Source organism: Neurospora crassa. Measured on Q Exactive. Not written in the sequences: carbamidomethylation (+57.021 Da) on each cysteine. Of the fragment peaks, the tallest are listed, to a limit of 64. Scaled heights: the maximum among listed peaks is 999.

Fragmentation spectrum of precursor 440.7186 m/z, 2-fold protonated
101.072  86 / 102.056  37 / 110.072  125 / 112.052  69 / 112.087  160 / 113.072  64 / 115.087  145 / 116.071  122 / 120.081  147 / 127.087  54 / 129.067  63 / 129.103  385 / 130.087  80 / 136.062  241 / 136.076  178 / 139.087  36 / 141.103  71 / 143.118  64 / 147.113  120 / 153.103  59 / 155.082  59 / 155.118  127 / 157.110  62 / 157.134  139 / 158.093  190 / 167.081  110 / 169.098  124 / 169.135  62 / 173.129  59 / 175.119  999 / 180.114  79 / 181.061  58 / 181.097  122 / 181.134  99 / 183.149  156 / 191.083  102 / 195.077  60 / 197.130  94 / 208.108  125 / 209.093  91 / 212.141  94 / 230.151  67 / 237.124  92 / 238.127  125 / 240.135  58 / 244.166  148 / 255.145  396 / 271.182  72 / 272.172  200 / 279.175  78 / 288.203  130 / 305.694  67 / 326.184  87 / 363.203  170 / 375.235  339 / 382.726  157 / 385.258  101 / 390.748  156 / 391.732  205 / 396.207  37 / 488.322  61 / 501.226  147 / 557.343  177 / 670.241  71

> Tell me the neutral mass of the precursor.
879.423 Da, the result of (m/z minus 1.00728) times 2.

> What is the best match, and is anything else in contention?
QPS(+79.97)LSLR
Assignment confidence: 99%

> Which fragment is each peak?
m/z 101.07: a1
m/z 112.09: imm. R-NH3
m/z 157.11: y1-H2O
m/z 158.09: y1-NH3
m/z 175.12: y1
m/z 208.11: b2-H2O
m/z 209.09: b2-NH3
m/z 271.18: y2-NH3
m/z 279.18: y5-H3PO4²⁺
m/z 288.20: y2
m/z 375.24: y3
m/z 391.73: p-H3PO4²⁺
m/z 488.32: y4
m/z 557.34: y5-H3PO4

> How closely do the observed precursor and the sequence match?
The theoretical value, m/z 440.7180, yields a relative error of +1.3 ppm.